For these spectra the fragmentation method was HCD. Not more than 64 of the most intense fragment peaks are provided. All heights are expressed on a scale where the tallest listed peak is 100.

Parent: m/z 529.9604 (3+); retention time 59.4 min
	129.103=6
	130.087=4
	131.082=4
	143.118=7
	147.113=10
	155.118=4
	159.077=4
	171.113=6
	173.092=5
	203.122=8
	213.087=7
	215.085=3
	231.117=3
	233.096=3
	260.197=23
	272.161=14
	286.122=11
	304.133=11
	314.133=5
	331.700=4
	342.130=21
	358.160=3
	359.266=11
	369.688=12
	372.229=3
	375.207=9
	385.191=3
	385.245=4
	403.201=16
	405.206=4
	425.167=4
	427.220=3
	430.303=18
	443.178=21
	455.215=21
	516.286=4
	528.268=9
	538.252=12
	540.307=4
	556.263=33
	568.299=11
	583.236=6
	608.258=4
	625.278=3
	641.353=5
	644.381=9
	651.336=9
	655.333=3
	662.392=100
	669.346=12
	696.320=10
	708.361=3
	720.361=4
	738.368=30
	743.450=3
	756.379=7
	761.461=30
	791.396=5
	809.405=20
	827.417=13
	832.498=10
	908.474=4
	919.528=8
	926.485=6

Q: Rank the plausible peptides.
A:
1) TPDELLSAVMTAVLK, 0.99

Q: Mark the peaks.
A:
662.392  y6
556.263  b5
738.368  b7-H2O
761.461  y7
260.197  y2
443.178  b4
455.215  int PDEL
342.130  int PDE
809.405  b8-H2O
430.303  y4
403.201  int AVMT
272.161  int LSA
827.417  b8
669.346  b6
538.252  b5-H2O
359.266  y3
568.299  int PDELL
304.133  int MTA
286.122  int MTA-H2O
147.113  y1
832.498  y8
528.268  a5
644.381  y6-H2O
651.336  b6-H2O
203.122  int VM-CO
919.528  y9
756.379  b7
213.087  int PD
926.485  b9
129.103  y1-H2O
171.113  a2
641.353  a6
173.092  int TA
314.133  b3
385.245  int LLSA
131.082  int SA-CO
130.087  y1-NH3
425.167  b4-H2O
331.700  y6^2
159.077  int SA
908.474  b9-H2O
358.160  int DEL
231.117  int VM
215.085  int MT-H2O
372.229  y7-H2O^2
655.333  int PDELLS
743.450  y7-H2O
233.096  int MT

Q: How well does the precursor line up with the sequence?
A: Error +0.3 ppm vs. calculated m/z 529.9603.

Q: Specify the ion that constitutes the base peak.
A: At m/z 662.392 the ion is y6, which denotes the last 6 residues (MTAVLK), charge 1+.

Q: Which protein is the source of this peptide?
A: 3-ketoacyl-CoA thiolase, peroxisomal (ACAA1, P09110), residues 60 to 74.

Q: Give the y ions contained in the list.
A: y1, y2, y3, y4, y6, y7, y8 and y9.